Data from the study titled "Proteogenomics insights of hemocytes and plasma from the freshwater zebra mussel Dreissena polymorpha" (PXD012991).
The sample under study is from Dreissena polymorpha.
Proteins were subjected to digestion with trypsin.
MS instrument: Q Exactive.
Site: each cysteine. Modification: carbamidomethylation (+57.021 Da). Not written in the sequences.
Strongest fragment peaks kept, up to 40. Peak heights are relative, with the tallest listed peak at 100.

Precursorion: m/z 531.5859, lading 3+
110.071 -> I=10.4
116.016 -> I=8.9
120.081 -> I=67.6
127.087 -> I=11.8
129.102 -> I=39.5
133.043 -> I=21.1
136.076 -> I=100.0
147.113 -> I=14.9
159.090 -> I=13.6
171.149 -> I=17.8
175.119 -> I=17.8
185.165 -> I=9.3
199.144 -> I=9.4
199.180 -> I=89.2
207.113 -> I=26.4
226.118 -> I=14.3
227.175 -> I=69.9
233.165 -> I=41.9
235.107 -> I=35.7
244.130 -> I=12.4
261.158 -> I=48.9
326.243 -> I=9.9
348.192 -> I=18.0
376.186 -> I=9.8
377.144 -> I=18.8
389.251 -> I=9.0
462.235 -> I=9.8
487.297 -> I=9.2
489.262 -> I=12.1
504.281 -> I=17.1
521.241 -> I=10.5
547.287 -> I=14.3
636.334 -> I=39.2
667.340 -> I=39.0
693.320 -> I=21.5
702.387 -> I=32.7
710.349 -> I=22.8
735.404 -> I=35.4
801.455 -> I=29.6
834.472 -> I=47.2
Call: YALFDCIYDK(carb)NK
Match confidence: fairly high
Close rivals: n/a
Monoisotopic mass: 1591.7341 Da
Explained intensity: 42%
Measured neutral mass: 1591.736 Da
Annotation: [(120.081, "F immonium"), (129.102, "y1-18"), (133.043, "C(cam) immonium"), (136.076, "Y immonium"), (147.113, "y1"), (207.113, "a2"), (235.107, "b2"), (244.130, "y2-17"), (261.158, "y2"), (348.192, "b3"), (376.186, "int LFD"), (547.287, "y4"), (693.320, "y5-17"), (710.349, "y5")]